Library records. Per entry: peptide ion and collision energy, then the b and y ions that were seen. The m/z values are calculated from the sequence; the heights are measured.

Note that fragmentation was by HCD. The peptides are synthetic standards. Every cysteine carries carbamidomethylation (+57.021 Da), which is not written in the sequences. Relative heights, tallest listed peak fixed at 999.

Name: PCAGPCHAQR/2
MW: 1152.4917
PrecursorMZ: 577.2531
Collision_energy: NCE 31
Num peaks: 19
175.119 179 y1
258.091 622 b2
303.178 78 y2
329.128 224 b3
374.215 173 y3
384.682 98 y6(2+)
386.149 172 b4
413.193 165 y7(2+)
448.711 226 y8(2+)
490.197 36 b9(2+)
511.274 98 y4
528.727 721 y9(2+)
671.304 81 y5
768.357 411 y6
780.292 53 b7
825.378 717 y7
896.416 999 y8
979.387 87 b9
1056.446 347 y9

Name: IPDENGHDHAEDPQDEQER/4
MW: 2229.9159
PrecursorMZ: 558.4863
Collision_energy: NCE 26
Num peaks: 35
175.119 29 y1
211.144 18 b2
281.135 8 y4(2+)
304.162 51 y2
326.171 4 b3
338.648 27 y5(2+)
339.146 6 b9(3+)
432.220 196 y3
444.181 137 b12(3+)
451.204 291 y7(2+)
476.532 42 b13(3+)
508.215 16 b9(2+)
508.718 15 y8(2+)
519.218 97 b14(3+)
543.734 33 b10(2+)
557.561 82 b15(3+)
561.263 202 y4
600.575 8 b16(3+)
608.255 79 b11(2+)
608.757 48 y10(2+)
665.768 999 b12(2+)
674.267 30 y17(3+)
676.290 726 y5
677.287 190 y11(2+)
706.618 175 y18(3+)
714.295 105 b13(2+)
778.324 69 b14(2+)
804.348 48 y6
835.838 82 b15(2+)
878.364 14 b8
900.359 20 b16(2+)
901.401 26 y7
953.383 6 y16(2+)
1016.428 5 y8
1330.529 19 b12

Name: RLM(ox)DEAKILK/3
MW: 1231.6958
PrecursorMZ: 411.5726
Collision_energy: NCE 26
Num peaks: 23
147.113 765 y1
209.118 207 b3(2+)
251.192 77 y4(2+)
260.197 362 y2
266.631 73 b4(2+)
270.192 278 b2
286.710 900 y5(2+)
351.231 194 y6(2+)
373.281 396 y3
408.745 54 y7(2+)
417.228 275 b3
430.718 102 b7(2+)
487.260 823 b8(2+)
501.376 479 y4
532.255 999 b4
543.802 496 b9(2+)
572.413 515 y5
661.297 710 b5
701.456 65 y6
732.334 656 b6
816.483 144 y7
860.429 360 b7
973.514 113 b8

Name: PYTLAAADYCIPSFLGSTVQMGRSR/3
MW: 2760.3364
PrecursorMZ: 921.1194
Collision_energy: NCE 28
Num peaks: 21
175.119 56 y1
261.123 439 b2
362.171 556 b3
475.255 216 b4
546.292 260 b5
617.329 194 b6
688.366 68 b7
734.373 32 y6
761.893 305 y14(2+)
803.393 72 b8
818.435 117 y15(2+)
898.451 233 y16(2+)
966.457 27 b9
979.982 587 y17(2+)
1037.496 549 y18(2+)
1073.014 920 y19(2+)
1108.533 999 y20(2+)
1144.052 858 y21(2+)
1200.594 343 y22(2+)
1251.117 584 y23(2+)
1332.649 79 y24(2+)

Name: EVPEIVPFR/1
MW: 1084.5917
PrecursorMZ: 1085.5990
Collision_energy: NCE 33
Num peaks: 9
175.119 872 y1
326.171 262 b3
419.240 939 y3
455.214 332 b4
518.309 290 y4
568.298 394 b5
631.393 885 y5
857.488 560 y7
956.556 999 y8

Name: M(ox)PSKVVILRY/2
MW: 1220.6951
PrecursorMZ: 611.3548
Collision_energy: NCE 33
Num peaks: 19
182.081 94 y1
245.095 206 b2
332.127 75 b3
338.182 87 y2
445.795 99 y7(2+)
451.266 136 y3
460.222 69 b4
489.311 113 y8(2+)
520.818 137 b9(2+)
537.837 256 y9(2+)
559.291 74 b5
564.350 349 y4
658.359 34 b6
663.419 957 y5
762.487 999 y6
771.443 23 b7
890.582 415 y7
977.614 447 y8
1074.667 219 y9

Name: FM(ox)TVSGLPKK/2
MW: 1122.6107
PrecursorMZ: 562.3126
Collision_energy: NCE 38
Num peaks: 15
147.113 366 y1
275.208 111 y2
295.111 244 b2
364.737 4 y7(2+)
372.261 999 y3
396.159 95 b3
485.345 43 y4
488.778 12 y9(2+)
495.227 9 b4
542.366 93 y5
629.398 380 y6
728.466 178 y7
829.514 411 y8
976.550 21 y9
977.512 19 b9

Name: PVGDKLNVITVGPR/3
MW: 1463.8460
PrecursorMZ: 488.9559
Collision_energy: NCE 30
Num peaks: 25
175.119 64 y1
197.128 229 b2
254.150 33 b3
265.158 23 y5(2+)
272.172 44 y2
329.193 249 y3
362.703 39 b7(2+)
369.177 57 b4
412.237 199 b8(2+)
428.256 252 y8(2+)
428.262 252 y4
468.779 39 b9(2+)
497.272 46 b5
519.303 24 b10(2+)
529.309 999 y5
548.846 64 y10(2+)
606.359 39 y11(2+)
634.870 406 y12(2+)
642.393 462 y6
684.404 323 y13(2+)
724.399 81 b7
741.462 124 y7
823.467 166 b8
855.505 212 y8
968.589 99 y9

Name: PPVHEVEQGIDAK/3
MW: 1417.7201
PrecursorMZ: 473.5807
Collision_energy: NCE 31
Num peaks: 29
147.113 268 y1
195.113 16 b2
216.124 143 b4(2+)
218.150 999 y2
280.645 786 b5(2+)
294.181 67 b3
330.179 402 b6(2+)
333.177 357 y3
394.701 465 b7(2+)
430.230 15 y8(2+)
431.240 453 b4
446.261 98 y4
458.730 259 b8(2+)
487.241 240 b9(2+)
503.282 681 y5
560.283 615 b5
563.280 493 y10(2+)
601.296 142 b11(2+)
612.815 62 y11(2+)
631.341 355 y6
659.351 304 b6
661.341 557 y12(2+)
760.384 477 y7
788.394 313 b7
859.452 141 y8
916.452 52 b8
973.474 169 b9
988.495 85 y9
1125.553 40 y10

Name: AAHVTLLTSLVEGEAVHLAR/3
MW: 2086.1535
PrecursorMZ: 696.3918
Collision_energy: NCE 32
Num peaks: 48
143.081 9 b2
175.119 79 y1
246.156 107 y2
248.653 104 y4(2+)
280.140 485 b3
298.187 33 y5(2+)
333.706 55 y6(2+)
353.716 55 b7(2+)
359.240 132 y3
379.209 184 b4
398.227 20 y7(2+)
404.240 20 b8(2+)
426.738 129 y8(2+)
447.756 47 b9(2+)
480.257 102 b5
491.259 110 y9(2+)
496.299 340 y4
504.298 43 b10(2+)
540.793 102 y10(2+)
553.832 35 b11(2+)
593.341 228 b6
595.367 188 y5
597.336 33 y11(2+)
640.852 46 y12(2+)
646.864 12 b13(2+)
666.405 293 y6
691.375 41 y13(2+)
706.425 256 b7
747.917 39 y14(2+)
795.447 157 y7
796.438 65 b16(2+)
804.459 13 y15(2+)
807.472 141 b8
852.469 835 y8
854.983 80 y16(2+)
864.968 12 b17(2+)
894.504 121 b9
904.517 26 y17(2+)
981.511 999 y9
1007.588 56 b10
1080.580 462 y10
1106.657 43 b11
1193.664 69 y11
1280.696 90 y12
1381.743 59 y13
1492.801 17 b15
1494.828 17 y14
1591.869 10 b16

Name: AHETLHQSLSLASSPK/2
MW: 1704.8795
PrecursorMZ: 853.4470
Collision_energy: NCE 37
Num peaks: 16
147.113 375 y1
209.103 959 b2
244.166 999 y2
331.198 187 y3
338.146 558 b3
418.230 217 y4
439.194 368 b4
489.267 102 y5
552.278 134 b5
552.775 198 b10(2+)
817.395 172 b7
889.499 234 y9
904.427 97 b8
1017.557 218 y10
1154.616 339 y11
1288.664 131 b12

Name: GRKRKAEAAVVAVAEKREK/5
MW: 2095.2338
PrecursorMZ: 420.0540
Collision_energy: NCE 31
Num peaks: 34
147.113 47 y1
214.130 8 b2
249.667 3 b4(2+)
276.155 4 y2
280.679 18 y4(2+)
287.171 5 y7(3+)
299.851 27 b8(3+)
313.714 3 b5(2+)
323.530 109 b9(3+)
343.873 10 y9(3+)
345.201 27 y5(2+)
349.233 7 b6(2+)
356.553 29 b10(3+)
380.719 245 y6(2+)
413.254 5 b12(3+)
413.754 79 b7(2+)
430.253 297 y7(2+)
432.257 63 y3
449.272 163 b8(2+)
465.772 587 y8(2+)
467.268 18 y13(3+)
484.791 999 b9(2+)
515.306 313 y9(2+)
534.325 693 b10(2+)
560.352 98 y4
564.840 39 y10(2+)
583.859 92 b11(2+)
600.359 6 y11(2+)
619.378 30 b12(2+)
689.394 82 y5
760.431 227 y6
859.500 45 y7
930.537 27 y8
968.575 5 b9